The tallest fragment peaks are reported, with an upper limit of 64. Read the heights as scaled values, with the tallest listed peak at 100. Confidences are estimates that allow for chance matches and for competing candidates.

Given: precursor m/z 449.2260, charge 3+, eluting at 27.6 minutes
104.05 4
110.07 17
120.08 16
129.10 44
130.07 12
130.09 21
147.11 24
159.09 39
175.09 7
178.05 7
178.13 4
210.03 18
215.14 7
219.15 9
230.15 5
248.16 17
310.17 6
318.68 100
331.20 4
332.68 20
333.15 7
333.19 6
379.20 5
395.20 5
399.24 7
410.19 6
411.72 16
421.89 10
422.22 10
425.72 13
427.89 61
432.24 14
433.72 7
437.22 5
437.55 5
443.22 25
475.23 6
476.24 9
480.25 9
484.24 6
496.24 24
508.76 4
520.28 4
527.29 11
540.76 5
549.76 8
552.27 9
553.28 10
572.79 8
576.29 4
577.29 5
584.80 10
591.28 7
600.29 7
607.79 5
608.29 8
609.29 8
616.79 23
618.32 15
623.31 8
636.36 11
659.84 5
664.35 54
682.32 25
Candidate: LERQHWTM(ox)TK
Estimated confidence: 99%
PTMs: oxidation on M8
Molecular formula: C58H92N18O17S
Calculated monoisotopic mass: 1344.6609 Da
Intensity explained: 65%
Backbone bonds with an ion: 9 of 9
Stretches of unproven order: none
Annotated peaks: 104.05 -> imm M, 110.07 -> imm H, 129.10 -> y1-18, 130.09 -> y1-17, 147.11 -> y1, 159.09 -> imm W, 215.14 -> a2, 230.15 -> y2-18, 248.16 -> y2, 331.20 -> y3-64, 332.68 -> b5(2+), 395.20 -> y3, 399.24 -> b3, 410.19 -> y6(2+), 422.22 -> int(RQH), 425.72 -> b6(2+), 427.89 -> precursor-64(3+), 432.24 -> y4-64, 443.22 -> precursor-18(3+), 476.24 -> b7(2+), 496.24 -> y4, 520.28 -> y8-64(2+), 527.29 -> b4, 540.76 -> b8-18(2+), 549.76 -> b8(2+), 552.27 -> y8(2+), 584.80 -> y9-64(2+), 591.28 -> b9-18(2+), 600.29 -> b9(2+), 607.79 -> y9-18(2+), 608.29 -> y9-17(2+), 616.79 -> y9(2+), 618.32 -> y5-64, 636.36 -> a5, 664.35 -> b5, 682.32 -> y5

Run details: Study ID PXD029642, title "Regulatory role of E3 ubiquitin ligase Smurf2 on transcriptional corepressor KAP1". Organism: Homo sapiens. Sample details: strain: HEK293T; material: cells; genotype: FLAG-KAP1 overexpression. Protease for the digest: trypsin. Setup: Q Exactive, HCD.